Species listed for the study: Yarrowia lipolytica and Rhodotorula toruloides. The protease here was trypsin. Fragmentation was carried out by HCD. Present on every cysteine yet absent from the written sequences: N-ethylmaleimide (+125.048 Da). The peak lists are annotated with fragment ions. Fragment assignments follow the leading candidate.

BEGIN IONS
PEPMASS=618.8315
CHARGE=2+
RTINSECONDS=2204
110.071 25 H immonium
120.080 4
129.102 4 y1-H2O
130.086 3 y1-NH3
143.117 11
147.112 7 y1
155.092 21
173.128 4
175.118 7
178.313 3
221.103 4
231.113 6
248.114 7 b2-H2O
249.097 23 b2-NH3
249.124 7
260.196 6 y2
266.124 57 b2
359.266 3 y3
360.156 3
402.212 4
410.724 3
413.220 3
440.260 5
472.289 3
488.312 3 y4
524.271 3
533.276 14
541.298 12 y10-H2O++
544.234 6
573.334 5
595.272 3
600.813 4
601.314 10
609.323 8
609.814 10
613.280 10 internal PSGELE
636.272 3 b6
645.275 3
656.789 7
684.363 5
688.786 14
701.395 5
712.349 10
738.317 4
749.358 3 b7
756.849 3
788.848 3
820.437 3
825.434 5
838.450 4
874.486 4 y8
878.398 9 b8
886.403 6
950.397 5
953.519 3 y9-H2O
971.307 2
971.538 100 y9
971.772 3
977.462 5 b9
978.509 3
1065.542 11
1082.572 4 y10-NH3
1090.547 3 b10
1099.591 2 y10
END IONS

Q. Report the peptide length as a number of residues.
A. Its length is 11 residues.

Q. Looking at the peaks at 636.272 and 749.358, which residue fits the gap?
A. The gap amounts to 113.086; the matching residue is leucine or isoleucine (L/I) at residue mass 113.084.

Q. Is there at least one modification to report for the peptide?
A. No reportable modification.

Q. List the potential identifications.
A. HQPSGELEVLK
Estimated confidence: very high

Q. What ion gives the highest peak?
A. m/z 971.538: y9, the last 9 residues (PSGELEVLK), charge 1+.

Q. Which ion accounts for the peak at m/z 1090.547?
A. The peak at m/z 1090.547 belongs to b10, i.e. the first 10 residues (HQPSGELEVL), charge 1+.